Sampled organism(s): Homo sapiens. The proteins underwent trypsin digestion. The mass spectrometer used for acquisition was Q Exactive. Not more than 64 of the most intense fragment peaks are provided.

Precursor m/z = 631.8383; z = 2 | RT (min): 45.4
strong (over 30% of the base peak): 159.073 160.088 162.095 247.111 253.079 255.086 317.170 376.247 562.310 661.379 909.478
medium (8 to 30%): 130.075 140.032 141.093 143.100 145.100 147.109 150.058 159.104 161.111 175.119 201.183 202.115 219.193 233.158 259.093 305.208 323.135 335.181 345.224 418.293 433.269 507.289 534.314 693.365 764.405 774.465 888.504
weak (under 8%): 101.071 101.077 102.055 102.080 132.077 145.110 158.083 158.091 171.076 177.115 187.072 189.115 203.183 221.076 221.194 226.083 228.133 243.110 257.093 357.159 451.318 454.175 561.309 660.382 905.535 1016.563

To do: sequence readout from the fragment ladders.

The precursor is at m/z 631.8383, its charge is 2+, and its neutral mass is 1261.662 Da.

b fragments, read from the N-terminus, starting with one proton (1.007):
b1 376.247: +375.240 = A with the terminal +304.21
b2 433.269: +57.022 = G
b3 562.310: +129.041 = E
b4 661.379: +99.069 = V
b5 774.465: +113.086 = L/I
b6 888.504: +114.039 = N
b7 1016.563: +128.059 = Q
Taking water and the last b ion from MH+ leaves 228.10 = possibly D + L/I, or E + V, or M + P, or N + N (order not shown)

Partial sequence: [+304.2054]-AGEVLNQ<228.10>. L is written for L/I.

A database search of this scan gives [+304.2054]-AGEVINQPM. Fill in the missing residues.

228.10 Da is PM, whose residues add up to 228.093.
Total: 1261.664 Da calculated, 1261.662 Da from the precursor.

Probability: 99%
Marked peaks:
| m/z | ion |
|---|---|
| 150.058 | y1 |
| 247.111 | y2 |
| 376.247 | b1 |
| 433.269 | b2 |
| 562.310 | b3 |
| 661.379 | b4 |
| 774.465 | b5 |
| 888.504 | b6 |
| 1016.563 | b7 |
| 357.159 | y3-H2O |
| 534.314 | a3 |
| 101.071 | immonium Q |
| 102.055 | immonium E |